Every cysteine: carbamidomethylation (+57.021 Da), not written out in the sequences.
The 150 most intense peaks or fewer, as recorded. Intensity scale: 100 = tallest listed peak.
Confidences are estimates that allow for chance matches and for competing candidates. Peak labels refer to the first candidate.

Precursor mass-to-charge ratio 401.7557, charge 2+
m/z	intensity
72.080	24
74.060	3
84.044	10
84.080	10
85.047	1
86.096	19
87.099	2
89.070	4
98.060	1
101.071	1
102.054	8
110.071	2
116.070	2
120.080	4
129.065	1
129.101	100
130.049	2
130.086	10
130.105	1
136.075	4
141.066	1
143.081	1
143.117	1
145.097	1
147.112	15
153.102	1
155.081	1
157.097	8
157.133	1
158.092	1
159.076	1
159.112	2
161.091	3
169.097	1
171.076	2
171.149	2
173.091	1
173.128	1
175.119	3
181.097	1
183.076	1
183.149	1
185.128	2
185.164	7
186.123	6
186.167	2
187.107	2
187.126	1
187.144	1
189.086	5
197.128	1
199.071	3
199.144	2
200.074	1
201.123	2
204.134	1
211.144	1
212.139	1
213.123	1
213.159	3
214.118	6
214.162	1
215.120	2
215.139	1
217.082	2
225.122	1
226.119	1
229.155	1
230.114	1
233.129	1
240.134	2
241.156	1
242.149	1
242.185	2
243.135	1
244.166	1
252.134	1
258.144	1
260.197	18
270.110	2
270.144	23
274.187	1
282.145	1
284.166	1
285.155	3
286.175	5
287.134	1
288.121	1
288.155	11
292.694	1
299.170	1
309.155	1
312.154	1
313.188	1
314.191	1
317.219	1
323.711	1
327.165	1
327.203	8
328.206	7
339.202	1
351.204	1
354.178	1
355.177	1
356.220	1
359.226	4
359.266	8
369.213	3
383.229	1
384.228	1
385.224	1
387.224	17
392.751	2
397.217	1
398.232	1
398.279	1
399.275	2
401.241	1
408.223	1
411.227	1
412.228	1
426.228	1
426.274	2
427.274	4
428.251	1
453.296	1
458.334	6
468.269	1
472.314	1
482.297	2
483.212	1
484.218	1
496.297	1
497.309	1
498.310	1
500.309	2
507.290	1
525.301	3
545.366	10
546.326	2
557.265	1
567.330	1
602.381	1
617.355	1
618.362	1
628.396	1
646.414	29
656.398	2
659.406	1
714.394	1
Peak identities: 147.112 y1 +K, 260.197 y2 +I, 359.266 y3 +V, 458.334 y4 +V, 545.366 y5 +S, 646.414 y6 +T, 323.711 y6^2, 157.097 b2 +GV, 258.144 b3 +T, 656.398 b7, 130.086 y1-17, 242.185 y2-18, 240.134 b3-18, 327.165 b4-18, 525.301 b6-18, 129.101 a2, 392.751 p-18^2, 159.112 internal SV-28, 161.091 internal TS-28, 169.097 internal SV-18, 171.076 internal TS-18, 171.149 internal VV-28, 173.128 internal VT-28, 185.164 internal VI-28, 187.107 internal SV, 189.086 internal TS, 199.144 internal VV, 201.123 internal VT, 213.159 internal VI, 270.144 internal VTS-18, 286.175 internal SVV, 288.155 internal VTS, 387.224 internal VTSV, 72.080 immonium V, 74.060 immonium T, 84.080 immonium K-17, 86.096 immonium L/I, 87.099 immonium L/I iso1, 130.105 a2 iso1, 186.167 internal VI-28 iso1, 214.162 internal VI iso1
Top hit: GVTSVVIK
Certainty: almost certain, 99%
Elemental formula: C36H67N9O11 | Calculated monoisotopic mass: 801.4960 Da | Backbone bonds with an ion: 6 of 7 | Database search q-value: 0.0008

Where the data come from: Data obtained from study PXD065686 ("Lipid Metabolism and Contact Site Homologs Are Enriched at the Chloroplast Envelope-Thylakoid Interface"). The sample was prepared from Lathyrus oleraceus. The sample: material: chloroplast membrane fraction; extract: sucrose gradient membrane fraction, in-gel tryptic digest. The digest was prepared with trypsin. What were the spectra measured on? Orbitrap Eclipse.